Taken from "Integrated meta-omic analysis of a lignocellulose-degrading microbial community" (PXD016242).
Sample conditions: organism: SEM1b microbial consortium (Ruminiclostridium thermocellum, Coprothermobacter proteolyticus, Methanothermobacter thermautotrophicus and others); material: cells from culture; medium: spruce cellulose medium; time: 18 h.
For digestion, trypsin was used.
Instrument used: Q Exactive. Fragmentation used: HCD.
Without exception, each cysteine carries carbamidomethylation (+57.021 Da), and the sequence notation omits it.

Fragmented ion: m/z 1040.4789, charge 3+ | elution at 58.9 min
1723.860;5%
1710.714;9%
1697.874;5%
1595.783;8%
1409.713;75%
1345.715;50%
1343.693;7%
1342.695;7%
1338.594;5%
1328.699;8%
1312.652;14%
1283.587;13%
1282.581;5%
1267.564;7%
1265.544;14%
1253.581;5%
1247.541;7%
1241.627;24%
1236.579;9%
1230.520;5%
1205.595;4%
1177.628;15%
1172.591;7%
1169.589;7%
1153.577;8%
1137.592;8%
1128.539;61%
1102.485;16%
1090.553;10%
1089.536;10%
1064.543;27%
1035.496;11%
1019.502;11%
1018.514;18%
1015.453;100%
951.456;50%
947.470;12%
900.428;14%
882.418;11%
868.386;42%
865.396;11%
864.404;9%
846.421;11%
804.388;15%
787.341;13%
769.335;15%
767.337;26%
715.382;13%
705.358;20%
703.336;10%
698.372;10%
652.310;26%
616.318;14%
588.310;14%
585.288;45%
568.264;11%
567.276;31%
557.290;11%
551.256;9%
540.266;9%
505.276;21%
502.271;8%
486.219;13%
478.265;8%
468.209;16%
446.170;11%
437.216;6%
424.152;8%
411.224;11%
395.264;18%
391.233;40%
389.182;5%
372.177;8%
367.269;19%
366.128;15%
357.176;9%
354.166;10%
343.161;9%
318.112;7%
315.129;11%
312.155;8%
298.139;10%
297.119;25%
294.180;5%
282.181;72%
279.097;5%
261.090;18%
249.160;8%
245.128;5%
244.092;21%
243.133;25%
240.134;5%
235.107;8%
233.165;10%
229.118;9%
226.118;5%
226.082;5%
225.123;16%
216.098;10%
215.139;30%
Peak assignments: 294.180 [y2], 391.233 [y3], 505.276 [y4], 652.310 [y5], 767.337 [y6], 868.386 [y7], 1015.453 [y8], 1128.539 [y9], 1241.627 [y10], 1312.652 [y11], 1409.713 [y12], 705.358 [y12++], 243.133 [b2], 372.177 [b3], 486.219 [b4], 585.288 [b5], 787.341 [b7], 900.428 [b8], 1102.485 [b10], 1265.544 [b11], 1710.714 [b15], 588.310 [y5-CH4SO], 703.336 [y6-CH4SO], 804.388 [y7-CH4SO], 951.456 [y8-CH4SO], 1064.543 [y9-CH4SO], 1177.628 [y10-CH4SO], 1345.715 [y12-CH4SO], 225.123 [b2-H2O], 354.166 [b3-H2O], 468.209 [b4-H2O], 567.276 [b5-H2O], 568.264 [b5-NH3], 769.335 [b7-H2O], 882.418 [b8-H2O], 1247.541 [b11-H2O], 215.139 [a2], 557.290 [a5], 216.098 [int. EN-CO], 226.082 [int. EN-H2O], 226.118 [int. QP], 244.092 [int. EN], 245.128 [int. PF], 261.090 [int. ME], 279.097 [int. DY], 282.181 [int. PAL], 297.119 [int. EGQ-H2O], 315.129 [int. EGQ], 318.112 [int. MEG], 343.161 [int. ENV], 357.176 [int. LEN], 366.128 [int. SDY], 395.264 [int. PALI], 424.152 [int. YME], 446.170 [int. MEGQ]
First choice: ELENVDSLSDYMEGQPALIFTDM[+15.9949]NPFK
Confidence: 99%
Mods: oxidation on M23
Mass error: -0.1 ppm
Matched intensity: 75%
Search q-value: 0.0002
Organism: Methanothermobacter thermautotrophicus
Neutral mass: 3118.415 Da
Order not shown by the fragments: E1-L2, D6-S7, S9-D10, M12-Q15, F26-K27